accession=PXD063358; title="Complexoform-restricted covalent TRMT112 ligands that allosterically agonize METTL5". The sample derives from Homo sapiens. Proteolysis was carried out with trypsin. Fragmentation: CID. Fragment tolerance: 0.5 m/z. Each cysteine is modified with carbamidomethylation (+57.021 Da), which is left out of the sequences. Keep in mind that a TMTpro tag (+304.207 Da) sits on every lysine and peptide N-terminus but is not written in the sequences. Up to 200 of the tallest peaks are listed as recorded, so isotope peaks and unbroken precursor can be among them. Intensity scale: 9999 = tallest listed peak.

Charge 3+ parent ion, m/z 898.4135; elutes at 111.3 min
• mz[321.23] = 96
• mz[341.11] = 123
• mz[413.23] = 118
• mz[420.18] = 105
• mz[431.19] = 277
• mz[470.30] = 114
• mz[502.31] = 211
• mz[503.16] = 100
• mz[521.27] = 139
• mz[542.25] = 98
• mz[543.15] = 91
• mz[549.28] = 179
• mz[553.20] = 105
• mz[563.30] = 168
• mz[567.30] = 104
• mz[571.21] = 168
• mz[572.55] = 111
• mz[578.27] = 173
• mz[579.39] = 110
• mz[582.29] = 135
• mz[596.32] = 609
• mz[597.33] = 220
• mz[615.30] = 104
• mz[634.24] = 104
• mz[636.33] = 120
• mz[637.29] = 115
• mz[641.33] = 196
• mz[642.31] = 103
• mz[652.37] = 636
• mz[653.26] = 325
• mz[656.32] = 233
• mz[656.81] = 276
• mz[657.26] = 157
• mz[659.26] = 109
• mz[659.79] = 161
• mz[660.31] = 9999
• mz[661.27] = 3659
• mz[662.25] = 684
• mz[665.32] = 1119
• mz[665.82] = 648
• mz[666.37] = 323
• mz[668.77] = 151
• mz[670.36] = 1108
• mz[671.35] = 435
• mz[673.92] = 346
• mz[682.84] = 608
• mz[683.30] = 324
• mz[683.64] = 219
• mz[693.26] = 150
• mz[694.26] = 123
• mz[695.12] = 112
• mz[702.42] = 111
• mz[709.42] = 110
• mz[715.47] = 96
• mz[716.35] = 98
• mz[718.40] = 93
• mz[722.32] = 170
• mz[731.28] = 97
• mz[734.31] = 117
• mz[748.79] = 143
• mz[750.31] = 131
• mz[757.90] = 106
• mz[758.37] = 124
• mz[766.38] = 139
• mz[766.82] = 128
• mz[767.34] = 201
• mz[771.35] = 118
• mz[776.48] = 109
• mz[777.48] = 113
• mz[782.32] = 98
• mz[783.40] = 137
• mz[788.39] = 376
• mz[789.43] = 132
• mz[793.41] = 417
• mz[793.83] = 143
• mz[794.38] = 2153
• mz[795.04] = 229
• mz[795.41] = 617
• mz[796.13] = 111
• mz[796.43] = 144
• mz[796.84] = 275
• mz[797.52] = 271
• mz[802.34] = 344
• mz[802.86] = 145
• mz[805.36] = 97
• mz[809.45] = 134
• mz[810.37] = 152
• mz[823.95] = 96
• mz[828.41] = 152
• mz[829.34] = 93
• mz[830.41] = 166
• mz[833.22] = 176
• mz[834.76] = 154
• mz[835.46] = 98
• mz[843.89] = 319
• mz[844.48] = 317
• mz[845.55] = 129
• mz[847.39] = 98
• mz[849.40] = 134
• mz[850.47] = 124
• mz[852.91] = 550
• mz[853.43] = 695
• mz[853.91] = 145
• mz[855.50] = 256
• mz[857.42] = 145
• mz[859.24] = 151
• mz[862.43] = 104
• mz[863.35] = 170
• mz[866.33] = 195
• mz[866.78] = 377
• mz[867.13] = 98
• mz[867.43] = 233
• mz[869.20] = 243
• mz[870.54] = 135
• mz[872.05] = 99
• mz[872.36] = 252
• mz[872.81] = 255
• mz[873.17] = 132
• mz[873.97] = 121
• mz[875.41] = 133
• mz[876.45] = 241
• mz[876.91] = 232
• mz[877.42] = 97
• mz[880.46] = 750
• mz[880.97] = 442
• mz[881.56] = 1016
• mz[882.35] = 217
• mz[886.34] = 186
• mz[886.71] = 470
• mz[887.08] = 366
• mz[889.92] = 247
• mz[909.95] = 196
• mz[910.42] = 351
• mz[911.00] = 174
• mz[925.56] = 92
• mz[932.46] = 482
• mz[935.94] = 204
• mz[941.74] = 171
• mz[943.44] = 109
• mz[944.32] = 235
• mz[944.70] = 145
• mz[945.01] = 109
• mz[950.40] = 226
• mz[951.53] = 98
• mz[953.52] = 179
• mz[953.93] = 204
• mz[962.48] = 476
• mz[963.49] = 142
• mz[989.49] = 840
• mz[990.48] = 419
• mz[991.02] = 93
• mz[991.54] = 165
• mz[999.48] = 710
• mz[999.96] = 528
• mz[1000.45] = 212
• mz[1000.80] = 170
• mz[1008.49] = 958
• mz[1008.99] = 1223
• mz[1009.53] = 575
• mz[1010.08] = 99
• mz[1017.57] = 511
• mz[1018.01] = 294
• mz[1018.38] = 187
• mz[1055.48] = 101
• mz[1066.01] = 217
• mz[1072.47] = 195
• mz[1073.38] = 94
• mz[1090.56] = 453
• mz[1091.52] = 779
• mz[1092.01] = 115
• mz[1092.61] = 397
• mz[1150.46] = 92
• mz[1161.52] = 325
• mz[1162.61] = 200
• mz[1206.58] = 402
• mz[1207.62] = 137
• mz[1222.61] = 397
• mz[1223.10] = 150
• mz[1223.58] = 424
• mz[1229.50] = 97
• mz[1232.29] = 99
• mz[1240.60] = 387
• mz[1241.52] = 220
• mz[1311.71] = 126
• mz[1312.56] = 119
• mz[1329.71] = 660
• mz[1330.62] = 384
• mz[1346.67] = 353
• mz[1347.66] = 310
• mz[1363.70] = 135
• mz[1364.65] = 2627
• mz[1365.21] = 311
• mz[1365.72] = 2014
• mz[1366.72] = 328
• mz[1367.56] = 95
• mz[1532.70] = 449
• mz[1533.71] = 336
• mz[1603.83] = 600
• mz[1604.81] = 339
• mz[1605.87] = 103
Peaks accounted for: y6 660.31; y7 788.39; y9 932.46; y10 989.49; y11 1090.56; y12 1161.52; y14 1329.71; y14++ 665.32; b5 794.38; b7 962.48; b8 1091.52; b9 1206.58; b11 1364.65; b13 1532.70; b14 1603.83; b15++ 852.91; b16++ 881.56; b19++ 1017.57; b20++ 1066.01; b11-H2O 1346.67; b19-H2O++ 1008.49; y6 13C 661.27; y7 13C 789.43; b7 13C 963.49; y10 13C 990.48; y12 13C 1162.61; b9 13C 1207.62; y14 13C 1330.62; b11-H2O 13C 1347.66; b13 13C 1533.71; b14 13C 1604.81
Peptide call: SEDGTPAEDGTPAATGGSQPPSM[+15.9949]GR
Assignment confidence: high
Close rivals: none in contention
Modified residues: oxidation on M23 | Elemental formula: C102[13C]7H174N30[15N]2O45S | Precursor error: -0.8 ppm | Intensity explained: 45% | Cleavages seen: 12 of 24 | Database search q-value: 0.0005 | Protein: Myb-binding protein 1A (MYBBP1A, Q9BQG0) | Position in protein: 1186-1210 | Taxon: Homo sapiens | Observed mass: 2692.219 Da | Order taken from the database: S1-T5, P6-A7, G10-T11, P12-A13, G17-S18, P21-R25